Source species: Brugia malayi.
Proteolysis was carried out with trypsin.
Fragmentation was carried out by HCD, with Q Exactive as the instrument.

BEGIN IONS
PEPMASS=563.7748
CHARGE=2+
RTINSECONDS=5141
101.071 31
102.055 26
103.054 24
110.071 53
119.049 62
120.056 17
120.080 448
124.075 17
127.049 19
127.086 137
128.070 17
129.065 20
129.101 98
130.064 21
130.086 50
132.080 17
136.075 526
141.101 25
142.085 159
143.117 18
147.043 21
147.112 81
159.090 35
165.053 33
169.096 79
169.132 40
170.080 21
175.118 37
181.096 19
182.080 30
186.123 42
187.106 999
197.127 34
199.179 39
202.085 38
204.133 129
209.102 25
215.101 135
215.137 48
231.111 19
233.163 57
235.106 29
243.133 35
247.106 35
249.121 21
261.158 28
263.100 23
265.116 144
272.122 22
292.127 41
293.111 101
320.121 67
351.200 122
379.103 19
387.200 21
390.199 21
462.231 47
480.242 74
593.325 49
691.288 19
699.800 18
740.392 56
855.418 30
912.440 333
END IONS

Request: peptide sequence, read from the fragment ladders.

Precursor: m/z 563.7748; charge: 2+; neutral mass: 1125.535 Da.

The y-ion series, read from the C-terminus, with a start of 19.018 (water plus a proton):
y1 147.112: +128.094 = K
y2 204.133: +57.021 = G
y3 351.200: +147.067 = F
y4 480.242: +129.042 = E
y5 593.325: +113.083 = L/I
y6 740.392: +147.067 = F
y7 855.418: +115.026 = D
y8 912.440: +57.022 = G
The last y ion falls 214.10 short of MH+, which corresponds to a mass that would fit D + V

Beginning at a proton (1.007), read the b ions from the N-terminus:
b2 215.101: +214.094 = a mass that would fit D + V
b3 272.122: +57.021 = G

So far the sequence reads [214.094 Da]GDFLEFGK, with masses in place of the unread parts. L = Leu or Ile.

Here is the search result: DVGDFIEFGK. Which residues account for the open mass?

214.094: DV, 214.095 by calculation
The whole peptide comes to 1125.534 Da, against 1125.535 measured.

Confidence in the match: 99%
Peak identities: 102.06 imm E, 120.08 imm F, 129.10 y1-H2O, 130.09 y1-NH3, 147.11 y1, 186.12 y2-H2O, 187.11 a2, 204.13 y2, 215.10 b2, 215.14 int IE-CO, 233.16 int FI-CO, 235.11 int DF-CO, 243.13 int IE, 261.16 int FI, 263.10 int DF, 272.12 b3, 320.12 int GDF, 351.20 y3, 390.20 int FIE, 462.23 y4-H2O, 480.24 y4, 593.33 y5, 740.39 y6, 855.42 y7, 912.44 y8